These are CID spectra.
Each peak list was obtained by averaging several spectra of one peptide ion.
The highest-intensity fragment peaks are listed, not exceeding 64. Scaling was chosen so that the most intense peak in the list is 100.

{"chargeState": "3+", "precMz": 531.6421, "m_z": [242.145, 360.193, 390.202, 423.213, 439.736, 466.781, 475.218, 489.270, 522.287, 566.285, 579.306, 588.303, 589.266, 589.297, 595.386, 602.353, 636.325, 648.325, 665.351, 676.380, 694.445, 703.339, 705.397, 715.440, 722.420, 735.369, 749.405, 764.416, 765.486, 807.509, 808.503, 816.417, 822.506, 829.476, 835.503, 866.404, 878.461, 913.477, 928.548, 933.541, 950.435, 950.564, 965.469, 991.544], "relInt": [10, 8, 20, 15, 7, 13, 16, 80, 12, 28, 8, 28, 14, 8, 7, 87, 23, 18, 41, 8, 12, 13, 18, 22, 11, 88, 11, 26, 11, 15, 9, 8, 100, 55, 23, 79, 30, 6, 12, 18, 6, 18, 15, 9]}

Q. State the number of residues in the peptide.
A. 14 residues long.

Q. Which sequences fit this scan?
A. NKPPEVVNILVTNR (very high, 99%)

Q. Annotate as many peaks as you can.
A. y(5) (602.353) | y(4) (489.270) | y(7) (829.476) | b(6) (665.351) | b(8) (878.461) | b(5) (566.285) | b(7) (764.416) | int. PPEVVN (636.325) | y(6) (715.440) | y(3) (390.202) | b(6)-NH3 (648.325) | int. PPEV (423.213) | int. PPEVV (522.287) | y(8) (928.548) | b(9) (991.544) | b(8)++ (439.736)

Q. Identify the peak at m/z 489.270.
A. The peak at m/z 489.270 comes from y(4), that is, the last 4 residues (VTNR), charge 1+.

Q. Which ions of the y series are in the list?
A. y3, y4, y5, y6, y7 and y8.

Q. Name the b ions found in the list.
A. b5, b6, b7, b8 and b9.